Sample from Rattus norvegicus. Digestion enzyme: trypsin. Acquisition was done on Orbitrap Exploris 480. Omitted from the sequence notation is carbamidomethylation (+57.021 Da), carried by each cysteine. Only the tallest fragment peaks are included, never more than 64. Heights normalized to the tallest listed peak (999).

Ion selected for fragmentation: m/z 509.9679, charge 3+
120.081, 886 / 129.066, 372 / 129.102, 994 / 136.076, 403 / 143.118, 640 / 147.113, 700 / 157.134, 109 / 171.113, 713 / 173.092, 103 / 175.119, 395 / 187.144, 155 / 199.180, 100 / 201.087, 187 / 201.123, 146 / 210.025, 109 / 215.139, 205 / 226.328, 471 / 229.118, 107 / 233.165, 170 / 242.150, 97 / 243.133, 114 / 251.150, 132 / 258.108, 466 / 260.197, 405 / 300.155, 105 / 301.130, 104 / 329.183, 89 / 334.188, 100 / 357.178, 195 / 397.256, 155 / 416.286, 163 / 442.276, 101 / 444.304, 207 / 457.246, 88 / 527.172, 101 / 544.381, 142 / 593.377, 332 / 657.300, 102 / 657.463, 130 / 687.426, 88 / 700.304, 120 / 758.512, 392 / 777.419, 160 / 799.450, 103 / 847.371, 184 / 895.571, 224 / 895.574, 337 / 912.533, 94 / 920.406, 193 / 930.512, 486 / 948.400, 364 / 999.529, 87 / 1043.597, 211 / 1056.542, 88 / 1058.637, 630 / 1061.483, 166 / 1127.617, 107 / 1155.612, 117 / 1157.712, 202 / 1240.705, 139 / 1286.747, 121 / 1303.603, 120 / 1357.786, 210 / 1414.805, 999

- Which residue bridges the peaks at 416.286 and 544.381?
  With a residue mass of 128.095, lysine (K) matches the gap of 128.095.

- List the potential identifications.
  LGAEVYHTLKGVIK [99%]

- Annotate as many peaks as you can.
  147.113 y1; 260.197 y2; 416.286 y4; 544.381 y5; 657.463 y6; 758.512 y7; 895.574 y8; 1058.637 y9; 1157.712 y10; 1286.747 y11; 1357.786 y12; 1414.805 y13; 171.113 b2; 242.150 b3; 129.102 y1-H2O; 143.118 a2; 258.108 int. GAE; 300.155 int. AEV; 357.178 int. GAEV; 136.076 Imm-Y